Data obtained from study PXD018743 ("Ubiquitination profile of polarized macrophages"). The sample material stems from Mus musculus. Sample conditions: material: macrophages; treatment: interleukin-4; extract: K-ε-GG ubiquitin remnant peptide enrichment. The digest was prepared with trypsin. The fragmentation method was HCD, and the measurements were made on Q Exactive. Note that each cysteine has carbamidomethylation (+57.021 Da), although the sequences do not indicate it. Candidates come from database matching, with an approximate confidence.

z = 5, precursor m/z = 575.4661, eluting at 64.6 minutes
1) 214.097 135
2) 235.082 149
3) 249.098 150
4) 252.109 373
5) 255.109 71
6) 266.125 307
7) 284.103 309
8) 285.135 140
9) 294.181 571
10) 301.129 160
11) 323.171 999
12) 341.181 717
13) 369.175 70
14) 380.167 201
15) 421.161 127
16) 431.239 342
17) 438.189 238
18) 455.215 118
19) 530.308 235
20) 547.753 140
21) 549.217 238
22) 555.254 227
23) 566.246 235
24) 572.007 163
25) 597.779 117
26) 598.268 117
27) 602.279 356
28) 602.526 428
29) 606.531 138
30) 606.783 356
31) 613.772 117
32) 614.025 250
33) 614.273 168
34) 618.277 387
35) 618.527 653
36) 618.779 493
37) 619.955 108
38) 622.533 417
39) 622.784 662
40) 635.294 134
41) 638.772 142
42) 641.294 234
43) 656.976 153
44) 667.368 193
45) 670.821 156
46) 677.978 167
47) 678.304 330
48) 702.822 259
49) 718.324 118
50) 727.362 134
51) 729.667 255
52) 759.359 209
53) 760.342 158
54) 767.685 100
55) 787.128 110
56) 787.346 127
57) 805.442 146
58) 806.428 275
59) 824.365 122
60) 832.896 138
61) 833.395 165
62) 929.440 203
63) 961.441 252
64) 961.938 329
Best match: EGSIWNHQPCFLKDW(+31.99)EM(+15.99)HVHFK 0.85
Modifications: dioxidation on W15 and oxidation on M17 | Monoisotopic mass: 2872.2850 Da | Explained intensity: 32% | Bonds covered: 12 of 21 | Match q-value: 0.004 | Organism: Mus musculus | Observed mass: 2872.294 Da | Residues whose order the peaks leave open: E1-W5, P9-C10, D14-M17, F21-K22
Labelled peaks:
* 294.181 = y2
* 431.239 = y3
* 530.308 = y4
* 667.368 = y5
* 638.772 = y9^2
* 702.822 = y10^2
* 759.359 = y11^2
* 832.896 = y12^2
* 961.441 = y14^2
* 641.294 = y14^3
* 729.667 = y16^3
* 767.685 = y17^3
* 824.365 = b7
* 670.821 = y10-CH4SO^2
* 727.362 = y11-CH4SO^2
* 929.440 = y14-CH4SO^2
* 369.175 = b4-H2O
* 555.254 = b5-H2O
* 380.167 = internal-NHQ
* 438.189 = internal-WNH
* 566.246 = internal-WNHQ
* 833.395 = y12^2 M+1
* 961.938 = y14^2 M+1